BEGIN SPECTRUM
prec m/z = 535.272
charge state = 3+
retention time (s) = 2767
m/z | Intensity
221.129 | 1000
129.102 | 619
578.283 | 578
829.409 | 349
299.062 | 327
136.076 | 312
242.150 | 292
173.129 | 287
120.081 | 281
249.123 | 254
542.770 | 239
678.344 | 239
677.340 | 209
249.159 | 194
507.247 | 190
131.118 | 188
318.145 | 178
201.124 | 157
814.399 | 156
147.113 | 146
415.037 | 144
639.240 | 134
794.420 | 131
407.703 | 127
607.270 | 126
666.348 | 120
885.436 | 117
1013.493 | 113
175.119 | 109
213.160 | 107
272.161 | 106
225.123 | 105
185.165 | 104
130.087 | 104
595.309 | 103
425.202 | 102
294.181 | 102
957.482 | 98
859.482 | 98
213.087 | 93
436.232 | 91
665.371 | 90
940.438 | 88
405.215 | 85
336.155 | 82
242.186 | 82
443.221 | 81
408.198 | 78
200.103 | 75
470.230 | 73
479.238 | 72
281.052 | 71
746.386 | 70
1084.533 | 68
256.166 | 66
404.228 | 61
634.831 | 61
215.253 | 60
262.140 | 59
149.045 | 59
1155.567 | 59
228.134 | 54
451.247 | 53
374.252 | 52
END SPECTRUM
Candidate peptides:
1. TFSIAAGAAHVC(pam)ATGR | favoured, 70%
2. something else | outside chance, 30%
Precursor neutral mass: 1602.794 Da
Fragment matches: a2 (221.129) | SI-28 internal (173.129) | F immonium (120.081) | b2 (249.123) | y11(2+) (542.770) | y14(2+) (678.344) | y6 (677.340) | y10(2+) (507.247) | b3-18 (318.145) | SI internal (201.124) | y7 (814.399) | y7(2+) (407.703) | y8 (885.436) | y10 (1013.493) | y1 (175.119) | SIA internal (272.161) | b3 (336.155) | y8(2+) (443.221) | AAG internal (200.103) | y9-17(2+) (470.230) | y11 (1084.533) | IAA internal (256.166) | y4 (404.228) | y13(2+) (634.831) | y12 (1155.567)

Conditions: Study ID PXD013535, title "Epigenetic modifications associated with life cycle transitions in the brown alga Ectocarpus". The sample was obtained from Ectocarpus siliculosus. Experimental condition: strain: Ec32; material: histones from isolated nuclei; extract: acid-extracted histones, SDS-PAGE gel band, protease digest. Proteins were proteolysed with trypsin. Instrument used: Q Exactive HF-X. Fragmentation used: HCD.